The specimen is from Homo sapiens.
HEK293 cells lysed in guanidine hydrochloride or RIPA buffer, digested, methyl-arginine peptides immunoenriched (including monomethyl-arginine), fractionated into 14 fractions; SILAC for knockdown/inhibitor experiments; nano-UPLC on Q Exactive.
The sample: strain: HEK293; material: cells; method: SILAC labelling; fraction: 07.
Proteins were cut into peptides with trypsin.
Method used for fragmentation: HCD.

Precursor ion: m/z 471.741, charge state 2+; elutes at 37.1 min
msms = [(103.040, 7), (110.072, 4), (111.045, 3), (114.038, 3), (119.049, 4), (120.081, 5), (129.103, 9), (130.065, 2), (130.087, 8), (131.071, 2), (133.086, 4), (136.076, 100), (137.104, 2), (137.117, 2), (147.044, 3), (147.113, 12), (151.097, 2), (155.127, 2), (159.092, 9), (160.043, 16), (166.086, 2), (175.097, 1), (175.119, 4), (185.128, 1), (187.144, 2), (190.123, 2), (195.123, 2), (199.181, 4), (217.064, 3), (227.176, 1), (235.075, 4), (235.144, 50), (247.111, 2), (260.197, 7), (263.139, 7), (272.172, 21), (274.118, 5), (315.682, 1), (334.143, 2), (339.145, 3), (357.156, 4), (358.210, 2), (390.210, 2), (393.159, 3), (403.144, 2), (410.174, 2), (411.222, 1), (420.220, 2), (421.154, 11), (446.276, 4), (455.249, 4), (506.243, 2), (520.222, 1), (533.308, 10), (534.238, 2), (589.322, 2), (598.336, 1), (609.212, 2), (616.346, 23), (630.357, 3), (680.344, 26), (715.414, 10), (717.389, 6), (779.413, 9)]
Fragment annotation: 129.103 [y(1)-H2O+], 130.087 [y(1)-NH3+], 136.076 [imm. Y], 147.113 [y(1)+], 159.092 [imm. W], 217.064 [int. M(ox)S-H2O], 235.075 [int. M(ox)S], 235.144 [a(2)+], 247.111 [int. VM(ox)], 260.197 [y(2)+], 263.139 [b(2)+], 274.118 [int. SW], 334.143 [int. VM(ox)S], 358.210 [y(6)-CH4SO++], 390.210 [y(6)++], 403.144 [int. M(ox)SW-H2O], 410.174 [b(3)+], 421.154 [int. M(ox)SW], 446.276 [y(3)+], 520.222 [int. VM(ox)SW], 533.308 [y(4)+], 534.238 [int. M(ox)SWI], 616.346 [y(5)-CH4SO+], 680.344 [y(5)+], 715.414 [y(6)-CH4SO+], 779.413 [y(6)+]
Ranked matches:
  YVM(ox)SWIK, probability 0.99
Mods: oxidation on M3
Calculated monoisotopic mass: 941.4681 Da
Intensity explained: 71%
From protein: Methionine aminopeptidase 2 (METAP2, P50579)
Residues: 182-188
Measured neutral mass: 941.467 Da
Order not shown by the fragments: none